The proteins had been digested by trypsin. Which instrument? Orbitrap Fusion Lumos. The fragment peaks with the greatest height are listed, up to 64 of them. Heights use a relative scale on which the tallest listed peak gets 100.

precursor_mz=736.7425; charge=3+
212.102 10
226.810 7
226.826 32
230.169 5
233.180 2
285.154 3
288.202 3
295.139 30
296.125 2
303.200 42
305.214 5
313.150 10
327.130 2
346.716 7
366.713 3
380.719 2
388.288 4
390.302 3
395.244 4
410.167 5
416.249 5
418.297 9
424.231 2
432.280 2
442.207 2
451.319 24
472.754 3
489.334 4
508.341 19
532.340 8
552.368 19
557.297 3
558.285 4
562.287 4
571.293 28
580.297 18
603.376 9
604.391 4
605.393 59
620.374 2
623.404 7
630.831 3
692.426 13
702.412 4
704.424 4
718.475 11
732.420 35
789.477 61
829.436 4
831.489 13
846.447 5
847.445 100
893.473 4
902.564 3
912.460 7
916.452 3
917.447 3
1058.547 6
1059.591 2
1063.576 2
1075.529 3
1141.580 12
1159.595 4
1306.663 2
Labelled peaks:
- int PN, 212.102
- int PNT-H2O, 295.139
- y3++, 303.200
- tag ion, 305.214
- int PNT, 313.150
- int DPN, 327.130
- y4++, 346.716
- a1, 390.302
- y5++, 395.244
- b1, 418.297
- y1, 451.319
- y2, 508.341
- b2, 532.340
- b3, 603.376
- y3, 605.393
- y4, 692.426
- a4, 704.424
- b4, 732.420
- y5, 789.477
- b5-H2O, 829.436
- b5, 847.445
- y6, 902.564
- b7, 1058.547
- b8-H2O, 1141.580
- b8, 1159.595
- b9, 1306.663
Potential peptides:
1) [TMTpro]-INAEDPNTFLPSPGK[TMTpro], confident, 99%
Modified residues: a TMTpro tag on the N-terminus and a TMTpro tag on K15
Precursor error: -1.2 ppm
Matched intensity: 68%
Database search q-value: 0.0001
Neutral mass: 2207.206 Da
Order not fixed by the main ion series: P6-N7
Likely also present: [TMTpro]-AIMASDLGLNPNSAGSDIR, charge 3, m/z 736.05; its peaks: y2 288.202, b2 489.334, b3 620.374, b6 893.473, y9 916.452, b8 1063.576